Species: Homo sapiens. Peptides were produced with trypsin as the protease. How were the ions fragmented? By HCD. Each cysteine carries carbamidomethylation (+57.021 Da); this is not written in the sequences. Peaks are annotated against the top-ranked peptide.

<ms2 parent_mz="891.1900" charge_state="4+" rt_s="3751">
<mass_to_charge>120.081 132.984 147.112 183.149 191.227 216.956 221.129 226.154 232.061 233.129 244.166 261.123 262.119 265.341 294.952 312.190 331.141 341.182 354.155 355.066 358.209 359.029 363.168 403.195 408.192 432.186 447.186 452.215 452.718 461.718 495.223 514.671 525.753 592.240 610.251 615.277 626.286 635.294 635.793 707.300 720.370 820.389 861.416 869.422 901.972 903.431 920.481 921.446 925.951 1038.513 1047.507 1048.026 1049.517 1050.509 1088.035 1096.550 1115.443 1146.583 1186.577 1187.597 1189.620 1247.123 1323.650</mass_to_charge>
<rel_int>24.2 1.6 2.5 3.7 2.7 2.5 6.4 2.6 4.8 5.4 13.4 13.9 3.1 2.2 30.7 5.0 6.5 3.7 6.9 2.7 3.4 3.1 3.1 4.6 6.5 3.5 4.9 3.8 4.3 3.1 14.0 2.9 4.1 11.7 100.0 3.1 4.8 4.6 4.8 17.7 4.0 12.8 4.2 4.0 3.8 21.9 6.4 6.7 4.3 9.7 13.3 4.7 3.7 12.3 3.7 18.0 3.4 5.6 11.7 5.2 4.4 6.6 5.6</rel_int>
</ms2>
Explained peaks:
ion	m/z
imm. F	120.081
y18^2	1096.550
y2	244.166
y10	1186.577
b18^2	1038.513
y8	920.481
y11	1323.650
internal PLT	312.190
internal FSDP	447.186
y20^2	1189.620
y15^2	925.951
y14^2	869.422
y6	720.370
y9	1049.517
y3-NH3	341.182
y18-NH3^2	1088.035
y3	358.209
internal TFN	363.168
y2-H2O	226.154
y1	147.112
Candidate peptides: {"(+42.01)-YGFSDPLTFNSVVELINHYHHESLAQYNPK": "90%"}
Mods: acetylation on the N-terminus; Elemental formula: C164H233N41O49; Calculated mass: 3560.7001 Da; Matched intensity: 26%; Species: Homo sapiens